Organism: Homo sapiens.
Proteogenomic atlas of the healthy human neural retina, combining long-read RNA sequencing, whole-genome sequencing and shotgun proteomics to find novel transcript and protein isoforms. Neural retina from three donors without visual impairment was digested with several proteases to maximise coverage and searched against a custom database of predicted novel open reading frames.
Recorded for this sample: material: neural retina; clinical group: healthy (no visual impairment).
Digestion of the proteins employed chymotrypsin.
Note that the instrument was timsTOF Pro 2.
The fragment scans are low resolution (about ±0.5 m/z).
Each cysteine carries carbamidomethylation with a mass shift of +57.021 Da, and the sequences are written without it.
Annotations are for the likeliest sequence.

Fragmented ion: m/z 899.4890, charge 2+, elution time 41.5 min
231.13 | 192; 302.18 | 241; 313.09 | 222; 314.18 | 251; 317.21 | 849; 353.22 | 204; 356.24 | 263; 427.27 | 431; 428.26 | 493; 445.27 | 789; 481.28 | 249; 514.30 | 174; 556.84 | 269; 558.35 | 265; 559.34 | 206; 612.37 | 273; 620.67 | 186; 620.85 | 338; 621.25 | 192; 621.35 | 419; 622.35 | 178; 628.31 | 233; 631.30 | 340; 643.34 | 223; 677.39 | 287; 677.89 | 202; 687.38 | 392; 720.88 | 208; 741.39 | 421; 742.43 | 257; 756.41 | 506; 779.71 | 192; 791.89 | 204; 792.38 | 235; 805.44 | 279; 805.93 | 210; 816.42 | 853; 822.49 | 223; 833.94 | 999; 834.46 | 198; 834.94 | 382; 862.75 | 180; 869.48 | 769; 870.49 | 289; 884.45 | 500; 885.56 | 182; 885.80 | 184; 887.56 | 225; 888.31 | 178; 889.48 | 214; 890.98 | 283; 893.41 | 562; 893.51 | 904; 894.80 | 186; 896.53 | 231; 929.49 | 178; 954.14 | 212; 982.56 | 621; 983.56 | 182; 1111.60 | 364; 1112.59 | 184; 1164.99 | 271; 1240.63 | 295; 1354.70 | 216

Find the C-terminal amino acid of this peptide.
Leucine or isoleucine, L/I.

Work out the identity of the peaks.
833.94 -> b15^2, 816.42 -> y7, 317.21 -> y3, 445.27 -> y4, 869.48 -> b8, 982.56 -> b9, 756.41 -> b7, 428.26 -> y4-NH3, 427.27 -> b4, 741.39 -> b13^2, 687.38 -> y6, 1111.60 -> b10, 620.85 -> b11^2, 1240.63 -> b11, 870.49 -> b8 M+1, 805.44 -> b14^2, 558.35 -> y5, 356.24 -> b3, 643.34 -> b6, 1354.70 -> y12-NH3, 1112.59 -> b10 M+1, 983.56 -> b9 M+1, 929.49 -> y8, 514.30 -> b5

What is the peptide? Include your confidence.
RAQASEILLEELQQGL
Match confidence: 99%

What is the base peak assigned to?
m/z 833.94 corresponds to b15^2, i.e. the first 15 residues (RAQASEILLEELQQG), charge 2+.

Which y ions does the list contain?
y3, y4, y5, y6, y7 and y8.